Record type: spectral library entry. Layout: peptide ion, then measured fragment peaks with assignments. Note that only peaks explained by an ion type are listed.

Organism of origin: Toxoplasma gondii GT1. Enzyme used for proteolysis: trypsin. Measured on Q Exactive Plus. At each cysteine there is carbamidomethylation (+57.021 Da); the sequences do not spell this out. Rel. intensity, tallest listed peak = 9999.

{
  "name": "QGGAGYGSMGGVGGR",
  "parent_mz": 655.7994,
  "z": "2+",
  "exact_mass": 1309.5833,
  "moz": [101.071, 129.066, 136.075, 158.093, 168.077, 175.119, 186.087, 225.097, 226.081, 243.109, 289.161, 296.135, 297.118, 354.140, 445.253, 502.272, 517.203, 633.313, 646.791, 720.346, 777.365, 940.426, 997.450, 1068.476, 1125.502],
  "h": [1031, 325, 2107, 662, 799, 1097, 1512, 331, 735, 1291, 1691, 980, 2541, 5815, 573, 3147, 331, 1416, 8051, 2175, 9999, 2292, 3811, 1039, 1650],
  "label": ["a1", "int. GA", "imm Y", "a2", "b2-H2O", "y1", "b2", "b3-H2O", "b3-NH3", "b3", "y3", "b4-H2O", "b4-NH3", "b5-NH3", "y5", "y6", "b6-NH3", "y7", "p-H2O++", "y8", "y9", "y10", "y11", "y12", "y13"]
}
Match confidence: secure, 99%

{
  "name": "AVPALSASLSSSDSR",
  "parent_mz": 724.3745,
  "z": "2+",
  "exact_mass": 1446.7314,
  "moz": [141.102, 143.117, 169.097, 171.113, 173.128, 175.119, 201.124, 262.150, 268.167, 282.180, 339.203, 369.213, 440.250, 551.239, 630.316, 630.812, 638.275, 639.322, 751.359, 838.390, 909.426, 996.457, 1109.545, 1277.622],
  "h": [3418, 2500, 9999, 1627, 427, 1728, 547, 5917, 433, 4340, 533, 1677, 540, 1642, 1146, 1368, 4201, 5209, 1888, 5390, 4179, 7402, 3747, 2101],
  "label": ["int. PA-CO", "a2", "int. PA", "b2", "int. LS-CO", "y1", "int. LS", "y2", "b3", "int. PAL", "b4", "int. PALS", "int. PALSA", "y5", "y13-H2O++", "y13-NH3++", "y6", "y13++", "y7", "y8", "y9", "y10", "y11", "y13"]
}
Match confidence: secure, 99%